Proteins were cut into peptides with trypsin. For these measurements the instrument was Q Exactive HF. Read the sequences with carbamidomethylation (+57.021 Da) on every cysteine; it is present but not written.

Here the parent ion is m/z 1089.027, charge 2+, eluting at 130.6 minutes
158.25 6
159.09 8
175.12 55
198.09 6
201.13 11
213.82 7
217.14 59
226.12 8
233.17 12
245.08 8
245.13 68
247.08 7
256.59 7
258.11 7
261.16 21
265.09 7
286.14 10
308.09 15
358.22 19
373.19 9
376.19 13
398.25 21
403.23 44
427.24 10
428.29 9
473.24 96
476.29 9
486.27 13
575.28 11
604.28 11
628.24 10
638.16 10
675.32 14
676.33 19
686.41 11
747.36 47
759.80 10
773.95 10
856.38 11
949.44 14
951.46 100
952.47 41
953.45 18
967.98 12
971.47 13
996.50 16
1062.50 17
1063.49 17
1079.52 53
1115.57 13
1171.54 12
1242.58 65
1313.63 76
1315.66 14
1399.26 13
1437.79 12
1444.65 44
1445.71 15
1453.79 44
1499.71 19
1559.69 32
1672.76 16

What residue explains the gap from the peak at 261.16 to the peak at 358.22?
Subtraction gives 97.06, which matches the residue mass of proline (P) (97.05).

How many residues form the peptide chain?
19 residues in total.

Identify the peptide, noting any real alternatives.
LFPFLDMAYQGFATGDIDR (firm)

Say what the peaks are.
[(951.46, "y9"), (473.24, "internal PFLD"), (1313.63, "y12"), (245.13, "internal FP"), (1242.58, "y11"), (217.14, "internal FP-CO"), (175.12, "y1"), (1079.52, "y10"), (747.36, "y7"), (403.23, "y3"), (1444.65, "y13"), (1559.69, "y14"), (261.16, "b2"), (358.22, "b3"), (676.33, "y6"), (1062.50, "y10-NH3"), (1672.76, "y15"), (675.32, "internal PFLDMA"), (376.19, "internal FLD"), (233.17, "a2"), (575.28, "y5"), (604.28, "internal PFLDM"), (286.14, "internal GDI"), (247.08, "internal DM")]

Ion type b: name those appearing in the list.
b2 and b3.

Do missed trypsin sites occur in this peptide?
None present.